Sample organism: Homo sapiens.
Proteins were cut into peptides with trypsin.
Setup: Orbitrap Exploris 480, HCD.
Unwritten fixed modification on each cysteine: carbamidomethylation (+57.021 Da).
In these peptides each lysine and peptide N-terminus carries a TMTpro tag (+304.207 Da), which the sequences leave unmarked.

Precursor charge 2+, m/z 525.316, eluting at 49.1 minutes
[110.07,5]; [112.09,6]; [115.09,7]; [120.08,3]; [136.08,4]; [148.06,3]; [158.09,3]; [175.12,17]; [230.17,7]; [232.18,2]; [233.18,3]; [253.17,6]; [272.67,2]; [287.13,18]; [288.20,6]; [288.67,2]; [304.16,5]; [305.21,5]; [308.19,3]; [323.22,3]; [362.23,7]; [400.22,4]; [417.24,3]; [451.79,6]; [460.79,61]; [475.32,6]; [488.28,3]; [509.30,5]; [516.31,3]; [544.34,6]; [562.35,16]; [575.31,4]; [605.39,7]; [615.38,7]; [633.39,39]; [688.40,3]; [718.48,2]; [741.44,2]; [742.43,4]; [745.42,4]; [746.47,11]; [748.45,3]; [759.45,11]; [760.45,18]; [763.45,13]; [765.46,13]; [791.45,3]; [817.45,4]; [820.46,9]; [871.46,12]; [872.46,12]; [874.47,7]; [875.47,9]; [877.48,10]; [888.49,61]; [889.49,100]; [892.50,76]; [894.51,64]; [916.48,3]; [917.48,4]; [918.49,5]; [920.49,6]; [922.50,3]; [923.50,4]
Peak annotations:
ion	m/z
R-NH3 immonium	112.09
y(1)+	148.06
y(2)-NH3+	287.13
y(2)+	304.16
intact tag	305.21
b(1)+	362.23
y(3)-NH3+	400.22
y(3)+	417.24
b(6)++	451.79
b(2)+	475.32
y(4)+	488.28
prec-H2O++	516.31
b(3)-H2O+	544.34
b(3)+	562.35
y(5)+	575.31
a(4)+	605.39
b(4)-H2O+	615.38
b(4)+	633.39
y(6)+	688.40
a(5)+	718.48
b(5)+	746.47
Proposed sequence: GLSAIRE
Reliability: 0.99
Modifications: only the fixed ones
Matched intensity: 21%
Backbone bonds with an ion: 6 of 6
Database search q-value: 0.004
Precursor neutral mass: 1048.617 Da
Cleavage: one end was not made by the enzyme
Order taken from the database: none